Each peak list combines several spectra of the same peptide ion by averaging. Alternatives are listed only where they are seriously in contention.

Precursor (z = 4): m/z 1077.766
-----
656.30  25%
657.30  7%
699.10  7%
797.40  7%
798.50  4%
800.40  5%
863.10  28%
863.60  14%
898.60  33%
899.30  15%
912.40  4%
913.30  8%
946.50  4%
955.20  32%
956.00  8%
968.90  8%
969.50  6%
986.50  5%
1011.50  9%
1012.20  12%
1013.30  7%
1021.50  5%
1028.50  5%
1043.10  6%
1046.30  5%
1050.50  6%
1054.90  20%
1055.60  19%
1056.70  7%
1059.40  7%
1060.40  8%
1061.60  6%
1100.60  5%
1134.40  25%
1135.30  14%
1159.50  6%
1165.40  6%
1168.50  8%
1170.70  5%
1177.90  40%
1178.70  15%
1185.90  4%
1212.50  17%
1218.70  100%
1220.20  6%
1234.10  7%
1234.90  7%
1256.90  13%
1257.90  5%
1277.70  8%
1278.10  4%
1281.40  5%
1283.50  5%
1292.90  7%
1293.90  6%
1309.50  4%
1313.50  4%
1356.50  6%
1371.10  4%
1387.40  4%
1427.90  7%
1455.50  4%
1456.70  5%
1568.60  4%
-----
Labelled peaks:
y7: 797.40
y10 +HSF: 1168.50
y15(2+): 863.10
y16(2+) +A: 898.60
y17(2+) +L: 955.20
y18(2+) +L: 1011.50
y19(2+) +S: 1054.90
y21(2+) +SA: 1134.40
y22(2+) +S: 1177.90
y23(2+) +L: 1234.10
y24(2+) +S: 1277.70
y34(3+): 1218.70
b5: 656.30
b13: 1568.60
b20(2+): 1100.60
b23(2+) +SLL: 1256.90
b27(2+): 1456.70
b5 isotope: 657.30
y7 isotope: 798.50
Candidate sequences:
* LQWDIPGEC(cam)QEVIDASLSSASLLANDVDLHSFPFDSFGK: confident, 99%
Mods: carbamidomethylation on C9
Chemical formula: C192H287N47O64S
Share of listed intensity explained: 54%
Protein match: Carnitine O-palmitoyltransferase 1, liver isoform (Cpt1a, P32198)
Stretches of unproven order: L1-I5, P6-I13, D14-A15, S19-A20, N25-V27, D28-L29, H30-F32, P33-K39

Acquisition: The sample derives from Rattus norvegicus. The peptide ions were fragmented by CID. Fragment tolerance: 0.5 m/z.